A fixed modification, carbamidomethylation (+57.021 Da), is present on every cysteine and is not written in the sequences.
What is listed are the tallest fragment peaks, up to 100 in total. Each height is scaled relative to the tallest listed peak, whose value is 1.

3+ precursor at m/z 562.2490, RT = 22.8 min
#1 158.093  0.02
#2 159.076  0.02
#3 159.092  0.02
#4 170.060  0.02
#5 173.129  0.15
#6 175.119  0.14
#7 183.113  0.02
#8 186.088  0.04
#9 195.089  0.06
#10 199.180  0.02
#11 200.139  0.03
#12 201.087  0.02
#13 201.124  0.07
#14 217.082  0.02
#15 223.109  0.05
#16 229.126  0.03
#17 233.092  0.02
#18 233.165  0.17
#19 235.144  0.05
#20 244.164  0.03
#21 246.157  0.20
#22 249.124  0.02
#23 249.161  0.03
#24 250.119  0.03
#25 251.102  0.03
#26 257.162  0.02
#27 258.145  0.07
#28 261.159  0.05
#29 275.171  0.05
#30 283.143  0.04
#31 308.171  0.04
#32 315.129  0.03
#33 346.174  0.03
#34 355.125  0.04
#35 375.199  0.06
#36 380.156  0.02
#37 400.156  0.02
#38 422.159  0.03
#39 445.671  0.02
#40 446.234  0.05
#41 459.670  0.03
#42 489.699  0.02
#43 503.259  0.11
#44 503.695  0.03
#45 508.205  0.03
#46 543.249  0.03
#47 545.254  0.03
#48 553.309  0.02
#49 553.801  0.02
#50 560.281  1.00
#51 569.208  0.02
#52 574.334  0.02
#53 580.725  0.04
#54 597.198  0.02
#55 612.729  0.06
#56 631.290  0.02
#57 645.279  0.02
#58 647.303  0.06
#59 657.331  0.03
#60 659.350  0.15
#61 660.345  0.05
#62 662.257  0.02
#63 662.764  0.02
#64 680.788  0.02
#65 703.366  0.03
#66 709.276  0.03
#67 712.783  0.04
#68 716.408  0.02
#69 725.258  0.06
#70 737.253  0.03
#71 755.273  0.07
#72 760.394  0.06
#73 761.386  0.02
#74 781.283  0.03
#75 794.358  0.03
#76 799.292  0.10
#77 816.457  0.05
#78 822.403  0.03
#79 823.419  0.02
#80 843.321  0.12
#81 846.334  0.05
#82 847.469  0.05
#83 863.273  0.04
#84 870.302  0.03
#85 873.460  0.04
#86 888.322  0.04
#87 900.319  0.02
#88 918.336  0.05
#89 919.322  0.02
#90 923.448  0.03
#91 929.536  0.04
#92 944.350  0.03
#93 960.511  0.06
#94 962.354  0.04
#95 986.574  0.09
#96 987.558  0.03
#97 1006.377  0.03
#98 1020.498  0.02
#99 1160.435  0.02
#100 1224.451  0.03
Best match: LFTVSCMHGDM[Oxidation]DQK (prob. 90%)
Molecular formula: C69H109N19O24S3 | Precursor error: +11.7 ppm | Matched intensity: 14% | Bonds covered: 7 of 13 | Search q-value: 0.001 | Residues whose order the peaks leave open: L1-F2, C6-M7, G9-D12, Q13-K14
Matched peaks: a2 (233.165), y2-18 (257.162), y2-17 (258.145), b2 (261.159), y2 (275.171), y9(2+) (569.208), y10-64(2+) (580.725), y10(2+) (612.729), y6-64 (645.279), y11(2+) (662.257), y11(2+) 13C (662.764), y12-64(2+) (680.788), y6 (709.276), y12(2+) (712.783), y7 (846.334), y10 (1224.451)

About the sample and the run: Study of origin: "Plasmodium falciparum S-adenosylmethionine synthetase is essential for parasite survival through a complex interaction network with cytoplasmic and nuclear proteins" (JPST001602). Experimental condition: organism: Plasmodium falciparum; strain: NF54; extract: streptavidin pull-down of biotinylated proteins; method: nanoLC-MS/MS Orbitrap Exploris 480 DDA positive mode. The protease used was trypsin. MS/MS fragmentation: HCD.